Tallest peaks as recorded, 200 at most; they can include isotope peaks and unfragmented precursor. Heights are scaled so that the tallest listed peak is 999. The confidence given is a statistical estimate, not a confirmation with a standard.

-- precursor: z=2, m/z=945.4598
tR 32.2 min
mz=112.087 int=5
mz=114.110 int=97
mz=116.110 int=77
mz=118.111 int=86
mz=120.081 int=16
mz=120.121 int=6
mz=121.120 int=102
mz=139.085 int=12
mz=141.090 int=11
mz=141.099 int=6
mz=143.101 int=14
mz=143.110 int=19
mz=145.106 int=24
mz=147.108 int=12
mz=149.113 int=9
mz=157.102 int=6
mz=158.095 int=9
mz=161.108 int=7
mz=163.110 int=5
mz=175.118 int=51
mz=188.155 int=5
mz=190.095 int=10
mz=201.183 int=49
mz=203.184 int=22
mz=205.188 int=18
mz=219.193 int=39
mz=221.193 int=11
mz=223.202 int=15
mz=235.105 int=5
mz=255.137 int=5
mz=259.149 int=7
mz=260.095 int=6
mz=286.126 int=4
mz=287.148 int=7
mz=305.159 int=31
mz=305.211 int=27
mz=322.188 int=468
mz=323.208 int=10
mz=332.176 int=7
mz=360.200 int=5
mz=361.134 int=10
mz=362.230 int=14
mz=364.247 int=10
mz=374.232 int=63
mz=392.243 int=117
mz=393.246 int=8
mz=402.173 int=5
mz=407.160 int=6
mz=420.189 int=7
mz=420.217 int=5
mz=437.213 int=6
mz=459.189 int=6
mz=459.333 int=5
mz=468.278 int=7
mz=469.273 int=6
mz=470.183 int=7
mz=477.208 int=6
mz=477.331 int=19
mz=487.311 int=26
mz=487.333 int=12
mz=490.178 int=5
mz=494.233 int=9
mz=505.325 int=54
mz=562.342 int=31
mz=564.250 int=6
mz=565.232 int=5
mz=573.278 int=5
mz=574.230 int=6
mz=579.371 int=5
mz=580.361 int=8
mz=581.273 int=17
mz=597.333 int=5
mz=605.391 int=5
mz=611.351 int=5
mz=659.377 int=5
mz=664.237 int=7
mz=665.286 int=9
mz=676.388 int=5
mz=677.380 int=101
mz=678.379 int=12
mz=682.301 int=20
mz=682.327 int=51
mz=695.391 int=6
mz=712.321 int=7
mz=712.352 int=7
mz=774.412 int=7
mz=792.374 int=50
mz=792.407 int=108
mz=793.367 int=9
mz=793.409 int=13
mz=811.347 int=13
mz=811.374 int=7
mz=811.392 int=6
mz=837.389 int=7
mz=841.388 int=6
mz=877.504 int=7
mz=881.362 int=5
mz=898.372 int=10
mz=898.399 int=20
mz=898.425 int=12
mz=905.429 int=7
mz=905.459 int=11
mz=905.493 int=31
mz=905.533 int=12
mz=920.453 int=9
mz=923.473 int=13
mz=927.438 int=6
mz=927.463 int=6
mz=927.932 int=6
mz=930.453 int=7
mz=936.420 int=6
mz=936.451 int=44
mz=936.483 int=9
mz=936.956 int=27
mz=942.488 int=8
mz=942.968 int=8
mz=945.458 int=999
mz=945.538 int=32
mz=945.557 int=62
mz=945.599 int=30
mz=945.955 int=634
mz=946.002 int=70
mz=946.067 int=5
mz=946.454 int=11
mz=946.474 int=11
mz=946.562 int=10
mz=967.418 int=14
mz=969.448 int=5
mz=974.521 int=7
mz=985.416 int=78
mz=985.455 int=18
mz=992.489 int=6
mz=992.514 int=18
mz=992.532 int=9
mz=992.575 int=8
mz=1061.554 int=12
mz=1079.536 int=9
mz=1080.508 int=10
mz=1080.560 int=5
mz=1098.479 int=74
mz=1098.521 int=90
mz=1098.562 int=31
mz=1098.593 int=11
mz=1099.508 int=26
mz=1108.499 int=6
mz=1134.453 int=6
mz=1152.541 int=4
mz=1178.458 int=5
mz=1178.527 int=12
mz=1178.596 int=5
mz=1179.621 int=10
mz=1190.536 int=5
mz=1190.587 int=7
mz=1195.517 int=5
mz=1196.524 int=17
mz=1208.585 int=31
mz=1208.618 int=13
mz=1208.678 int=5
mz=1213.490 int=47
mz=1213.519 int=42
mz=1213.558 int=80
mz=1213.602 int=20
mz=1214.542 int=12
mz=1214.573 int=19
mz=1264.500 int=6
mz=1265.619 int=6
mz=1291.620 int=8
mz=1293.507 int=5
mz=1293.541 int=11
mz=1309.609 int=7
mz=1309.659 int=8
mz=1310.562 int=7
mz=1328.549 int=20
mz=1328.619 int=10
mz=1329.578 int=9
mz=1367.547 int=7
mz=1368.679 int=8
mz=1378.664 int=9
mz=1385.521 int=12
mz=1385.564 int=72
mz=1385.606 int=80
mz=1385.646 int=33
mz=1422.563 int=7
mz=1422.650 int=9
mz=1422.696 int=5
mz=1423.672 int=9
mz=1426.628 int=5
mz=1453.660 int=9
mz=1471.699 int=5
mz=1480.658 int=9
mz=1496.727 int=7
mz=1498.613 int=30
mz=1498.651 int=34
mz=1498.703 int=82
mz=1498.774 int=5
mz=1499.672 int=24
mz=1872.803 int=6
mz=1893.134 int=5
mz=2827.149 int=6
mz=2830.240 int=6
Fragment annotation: 175.118 y_1, 322.188 y_2, 437.213 y_3, 494.233 y_4, 581.273 y_5, 682.327 y_6, 811.347 y_7, 898.399 y_8, 985.416 y_9, 1098.521 y_10, 1213.519 y_11, 1328.549 y_12, 1385.564 y_13, 1498.651 y_14, 392.243 b_1, 505.325 b_2, 562.342 b_3, 677.380 b_4, 792.407 b_5, 905.493 b_6, 992.514 b_7, 1079.536 b_8, 1208.585 b_9, 1309.659 b_10, 1453.660 b_12, 158.095 y_1-NH3, 305.159 y_2-NH3, 420.189 y_3-NH3, 477.208 y_4-NH3, 564.250 y_5-NH3, 665.286 y_6-NH3, 881.362 y_8-NH3, 967.418 y_9-H2O, 1080.508 y_10-H2O, 1195.517 y_11-H2O, 1196.524 y_11-NH3, 1310.562 y_12-H2O, 1367.547 y_13-H2O, 1480.658 y_14-H2O, 487.311 b_2-H2O, 974.521 b_7-H2O, 1061.554 b_8-H2O, 1190.587 b_9-H2O, 1291.620 b_10-H2O, 1378.664 b_11-H2O, 364.247 a_1, 477.331 a_2, 936.451 prec-H2O++, 361.134 int TSGD, 112.087 imm. R-NH3, 305.211 cleaved tag, 114.110 reporter, 116.110 reporter, 118.111 reporter, 120.121 reporter, 121.120 reporter, 393.246 b_1 iso1, 678.379 b_4 iso1, 793.409 b_5 iso1, 936.956 prec-H2O++ iso1
First choice: (+304.21)-SLGDDISSETSGDFR - 0.99
Molecular formula: C71[13C]7H124N21[15N]O32
Calculated mass: 1888.8957 Da
Bonds covered: 14 of 14
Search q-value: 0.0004
Protein's organism: Felis catus
Order not shown by the fragments: none

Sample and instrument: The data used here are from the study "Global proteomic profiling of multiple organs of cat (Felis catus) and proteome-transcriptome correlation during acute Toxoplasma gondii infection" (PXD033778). Material from Felis catus was analysed. Experimental condition: time: 7 days post-infection. The peptides result from digestion with trypsin. Measurements were performed with TripleTOF 5600 as the instrument.